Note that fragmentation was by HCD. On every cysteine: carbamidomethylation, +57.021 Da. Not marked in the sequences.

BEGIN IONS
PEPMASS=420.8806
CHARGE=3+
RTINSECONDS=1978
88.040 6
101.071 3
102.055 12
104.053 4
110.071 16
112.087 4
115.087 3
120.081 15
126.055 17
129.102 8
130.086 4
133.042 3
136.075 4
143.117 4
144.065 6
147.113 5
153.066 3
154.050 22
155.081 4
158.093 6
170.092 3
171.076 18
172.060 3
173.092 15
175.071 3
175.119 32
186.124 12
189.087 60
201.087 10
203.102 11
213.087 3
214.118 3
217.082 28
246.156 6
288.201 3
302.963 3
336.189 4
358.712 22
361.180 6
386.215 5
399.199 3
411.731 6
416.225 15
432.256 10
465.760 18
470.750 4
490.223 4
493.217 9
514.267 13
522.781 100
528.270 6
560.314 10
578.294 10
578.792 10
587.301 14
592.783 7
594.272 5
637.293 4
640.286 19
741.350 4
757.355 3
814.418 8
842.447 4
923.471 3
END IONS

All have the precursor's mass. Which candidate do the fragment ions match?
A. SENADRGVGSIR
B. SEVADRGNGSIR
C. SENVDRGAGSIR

SENVDRGAGSIR, option C.

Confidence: 99%
Identified fragments:
  88.040 immonium D
  102.055 immonium E
  112.087 immonium R-NH3
  158.093 y1-NH3
  175.119 y1
  186.124 int NV-CO
  189.087 a2
  214.118 int NV
  217.082 b2
  288.201 y2
  358.712 y7++
  416.225 y8++
  432.256 y4
  465.760 y9++
  514.267 y10-NH3++
  522.781 y10++
  560.314 y6
  578.294 y11-H2O++
  578.792 y11-NH3++
  587.301 y11++
  814.418 y8-NH3